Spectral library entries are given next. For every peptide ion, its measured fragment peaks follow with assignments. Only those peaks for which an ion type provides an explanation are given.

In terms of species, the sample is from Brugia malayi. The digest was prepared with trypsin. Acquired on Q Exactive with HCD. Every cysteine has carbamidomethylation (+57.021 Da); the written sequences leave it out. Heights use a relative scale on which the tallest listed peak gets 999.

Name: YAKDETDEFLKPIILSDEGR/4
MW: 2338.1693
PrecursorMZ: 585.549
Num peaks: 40
102.055 117 Imm-E
112.087 65 Imm-R-17
120.081 520 Imm-F
136.075 553 Imm-Y
158.092 290 y1-17
173.128 141 int LS-28
175.071 48 int SD-28
175.119 231 y1
183.149 429 int PI-28
200.139 78 int AK
201.123 92 int LS
203.066 97 int SD
207.113 152 a2
211.144 290 int PI
215.113 77 y2-17
217.081 149 int TD
232.140 393 y2
235.107 60 b2
242.186 44 int LK
245.076 167 int DE
324.227 86 int PII
338.666 58 y6(2+)
339.238 128 int LKP
343.172 73 y3-18
346.123 50 int DET
361.182 660 y3
452.322 159 int LKPI
476.209 301 y4
478.229 57 b4
563.241 999 y5
658.315 56 y6-18
676.324 412 y6
775.888 219 b13(2+)
789.404 45 y7
823.343 64 b7
832.431 185 b14(2+)
952.390 60 b8
999.546 91 y9
1099.454 59 b9
1212.541 124 b10
Conf.: confident

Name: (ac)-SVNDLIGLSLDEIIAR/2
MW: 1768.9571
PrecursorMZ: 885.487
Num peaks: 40
102.055 91 a1
143.117 99 int IG-28
158.092 80 y1-17
171.113 69 int IG
175.119 317 y1
185.128 83 int IA
186.123 67 int VN-28
201.123 293 a2
211.107 505 b2-18
214.118 232 int VN
215.138 157 int EI-28
229.118 261 b2
229.128 74 y2-17
230.077 282 int ND
240.134 89 int GLS-18
243.134 78 int EI
245.076 105 int DE
246.155 146 y2
258.144 79 int GLS
298.139 87 int SLD-18
316.150 130 int SLD
329.145 554 int VND
343.160 224 b3
358.159 87 int LDE
359.239 131 y3
440.175 147 b4-18
441.160 92 b4-17
458.187 760 b4
472.323 148 y4
571.271 438 b5
601.366 256 y5
684.353 188 b6
716.392 139 y6
741.376 176 b7
829.473 124 y7
916.507 437 y8
1029.590 131 y9
1086.615 999 y10
1199.701 252 y11
1312.770 84 y12
Conf.: confident

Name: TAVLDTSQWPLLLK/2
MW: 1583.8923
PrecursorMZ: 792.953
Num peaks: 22
101.071 248 Imm-Q
129.102 260 y1-18
130.086 181 y1-17
145.096 604 a2
147.112 236 y1
159.091 236 Imm-W
173.091 999 b2
260.195 177 y2
272.159 342 b3
324.226 219 int PLL
328.185 71 int VLD
373.279 95 y3
385.242 57 b4
397.221 77 int WPL
437.310 72 int PLLL
500.268 80 b5
583.416 371 y5
769.493 150 y6
984.578 123 y8
1085.625 111 y9
1200.659 235 y10
1313.745 158 y11
Conf.: confident

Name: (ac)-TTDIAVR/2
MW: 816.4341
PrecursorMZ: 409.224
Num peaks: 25
112.087 77 Imm-R-17
116.070 276 a1
143.117 275 int AV-28
144.065 165 b1
157.133 57 int IA-28
158.092 279 y1-17
171.112 151 int AV
175.118 842 y1
185.128 123 int IA
189.086 125 int TD-28
199.070 80 int TD-18
201.123 246 int DI-28
217.081 283 int TD
227.101 142 b2-18
229.117 125 int DI
257.160 170 y2-17
274.186 225 y2
328.196 80 y3-17
330.165 62 int TDI
342.128 79 b3-18
345.223 917 y3
360.138 78 b3
458.306 999 y4
573.333 455 y5
674.380 255 y6
Conf.: confident